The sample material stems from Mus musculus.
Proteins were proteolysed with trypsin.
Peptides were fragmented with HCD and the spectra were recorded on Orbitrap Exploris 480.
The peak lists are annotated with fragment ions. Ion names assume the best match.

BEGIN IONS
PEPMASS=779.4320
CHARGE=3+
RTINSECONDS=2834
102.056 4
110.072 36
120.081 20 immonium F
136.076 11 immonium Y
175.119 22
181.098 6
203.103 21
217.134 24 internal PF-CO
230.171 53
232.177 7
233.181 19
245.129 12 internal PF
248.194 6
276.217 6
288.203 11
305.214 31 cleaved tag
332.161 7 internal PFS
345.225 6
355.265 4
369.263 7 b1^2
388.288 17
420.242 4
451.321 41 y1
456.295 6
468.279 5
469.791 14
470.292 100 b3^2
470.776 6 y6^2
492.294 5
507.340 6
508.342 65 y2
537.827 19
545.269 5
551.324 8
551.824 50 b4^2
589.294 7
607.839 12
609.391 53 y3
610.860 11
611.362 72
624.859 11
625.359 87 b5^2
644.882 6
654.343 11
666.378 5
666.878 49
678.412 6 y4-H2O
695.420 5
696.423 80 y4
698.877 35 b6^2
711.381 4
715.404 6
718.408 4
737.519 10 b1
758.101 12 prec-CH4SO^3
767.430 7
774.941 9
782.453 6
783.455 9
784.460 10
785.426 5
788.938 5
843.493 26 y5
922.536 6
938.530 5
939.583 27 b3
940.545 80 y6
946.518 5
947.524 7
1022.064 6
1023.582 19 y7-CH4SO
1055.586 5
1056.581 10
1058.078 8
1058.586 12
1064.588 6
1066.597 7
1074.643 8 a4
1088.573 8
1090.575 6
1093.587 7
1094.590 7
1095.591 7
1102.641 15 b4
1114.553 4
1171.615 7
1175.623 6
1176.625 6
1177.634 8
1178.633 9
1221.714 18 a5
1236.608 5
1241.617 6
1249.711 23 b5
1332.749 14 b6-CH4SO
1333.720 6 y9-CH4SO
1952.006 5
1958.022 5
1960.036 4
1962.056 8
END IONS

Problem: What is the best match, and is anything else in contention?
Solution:
  [+304.2071]-K[+304.2071]SDYFM[+15.9949]PFSTGK[+304.2071] (confidence 0.99)

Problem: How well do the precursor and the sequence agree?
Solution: The calculated value is m/z 779.4307, and the resulting error is +1.6 ppm.

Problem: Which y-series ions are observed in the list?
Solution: y1, y2, y3, y4, y5 and y6.